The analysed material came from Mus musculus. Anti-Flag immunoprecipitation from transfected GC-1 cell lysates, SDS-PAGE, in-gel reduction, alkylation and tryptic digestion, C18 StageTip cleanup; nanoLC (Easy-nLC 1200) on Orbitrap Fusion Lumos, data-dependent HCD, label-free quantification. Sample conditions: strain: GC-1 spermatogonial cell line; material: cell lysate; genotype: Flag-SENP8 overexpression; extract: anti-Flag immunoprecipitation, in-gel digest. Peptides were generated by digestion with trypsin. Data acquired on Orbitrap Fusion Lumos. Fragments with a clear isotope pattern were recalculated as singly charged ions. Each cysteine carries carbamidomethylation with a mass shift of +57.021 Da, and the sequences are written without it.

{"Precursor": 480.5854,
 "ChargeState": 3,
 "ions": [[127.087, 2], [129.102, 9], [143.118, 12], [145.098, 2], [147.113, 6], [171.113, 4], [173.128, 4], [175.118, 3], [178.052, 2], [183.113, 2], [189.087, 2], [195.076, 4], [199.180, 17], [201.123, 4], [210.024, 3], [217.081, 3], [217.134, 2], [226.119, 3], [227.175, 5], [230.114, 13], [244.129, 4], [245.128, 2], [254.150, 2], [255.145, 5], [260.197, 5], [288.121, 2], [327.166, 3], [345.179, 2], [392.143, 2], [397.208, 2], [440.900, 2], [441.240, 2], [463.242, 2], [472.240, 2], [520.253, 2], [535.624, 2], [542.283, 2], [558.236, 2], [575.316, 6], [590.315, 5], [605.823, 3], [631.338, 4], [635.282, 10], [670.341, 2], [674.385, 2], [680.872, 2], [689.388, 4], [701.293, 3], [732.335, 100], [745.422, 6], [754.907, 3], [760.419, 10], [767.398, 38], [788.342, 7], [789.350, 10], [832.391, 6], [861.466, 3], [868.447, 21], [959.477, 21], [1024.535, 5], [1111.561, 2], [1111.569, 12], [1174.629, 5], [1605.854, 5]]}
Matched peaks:
175.118,y1
542.283,y4
670.341,y5
767.398,y6
868.447,y7
1024.535,y9
1111.569,y10
605.823,y11 2+
230.114,b2
327.166,y5-NH3 2+
226.119,int VSG-H2O
244.129,int VSG
345.179,int SGVT
Top hit: TQVSGVTPQHMVR (99%)
PTMs: none; Calculated monoisotopic mass: 1438.7351 Da; Precursor error: -0.5 ppm; Explained intensity: 25%; Cleavages seen: 8 of 12; Protein match: Interferon-stimulated gene 20 kDa protein (Isg20, Q9JL16); Protein positions: 54-66; Organism: Mus musculus; Measured neutral mass: 1438.734 Da; Residues whose order the peaks leave open: T1-Q2, G5-V6, H10-V12